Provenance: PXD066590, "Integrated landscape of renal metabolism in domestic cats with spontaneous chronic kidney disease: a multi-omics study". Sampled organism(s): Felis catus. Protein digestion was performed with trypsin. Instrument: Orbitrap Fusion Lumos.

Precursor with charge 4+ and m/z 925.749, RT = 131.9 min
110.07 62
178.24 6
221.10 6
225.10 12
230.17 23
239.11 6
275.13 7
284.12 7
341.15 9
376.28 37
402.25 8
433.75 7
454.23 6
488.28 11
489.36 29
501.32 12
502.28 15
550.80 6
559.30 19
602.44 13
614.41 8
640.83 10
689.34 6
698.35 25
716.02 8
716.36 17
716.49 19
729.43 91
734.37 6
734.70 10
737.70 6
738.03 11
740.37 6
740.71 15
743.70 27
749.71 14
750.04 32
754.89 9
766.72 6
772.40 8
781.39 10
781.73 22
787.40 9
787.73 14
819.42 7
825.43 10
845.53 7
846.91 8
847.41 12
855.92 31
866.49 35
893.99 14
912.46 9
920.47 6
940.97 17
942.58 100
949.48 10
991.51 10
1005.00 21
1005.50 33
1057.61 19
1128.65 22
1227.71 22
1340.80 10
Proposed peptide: [TMT6plex]-TAVIDHHNYDISDLGQHTLIVADPENLLK[TMT6plex]
Confidence: 0.99
Could also be: nothing close
Molecular formula: C159[13C]8H265N41[15N]2O51
Calculated monoisotopic mass: 3698.9674 Da
Share of listed intensity explained: 80%
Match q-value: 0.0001
Source protein: Dolichyl-diphosphooligosaccharide--protein glycosyltransferase 48 kDa subunit (DDOST, A0ABI7ZZP4)
Neutral mass: 3698.967 Da
Residues the ladder does not order: T1-A2, S12-D13
Ion assignments: 110.07: immonium H; 221.10: HT-H2O internal; 230.17: intact tag; 239.11: HT internal; 275.13: HH internal; 284.12: ADP internal; 341.15: PEN internal; 376.28: y1; 402.25: b2; 433.75: b6(2+); 454.23: PENL internal; 489.36: y2; 501.32: b3; 502.28: b7(2+); 559.30: b8(2+); 602.44: y3; 614.41: b4; 640.83: b9(2+); 689.34: b10-H2O(2+); 698.35: b10(2+); 716.02: b17(3+); 716.36: b17(3+) M+1; 716.49: y4; 729.43: b5; 749.71: b18(3+); 750.04: b18(3+) M+1; 754.89: b11(2+); 787.40: b19(3+); 787.73: b19(3+) M+1; 845.53: y5; 846.91: b13-H2O(2+); 847.41: b13-NH3(2+); 855.92: b13(2+); 866.49: b6; 912.46: b14(2+); 940.97: b15(2+); 942.58: y6; 1005.00: b16(2+); 1005.50: b16(2+) M+1; 1057.61: y7; 1128.65: y8; 1227.71: y9; 1340.80: y10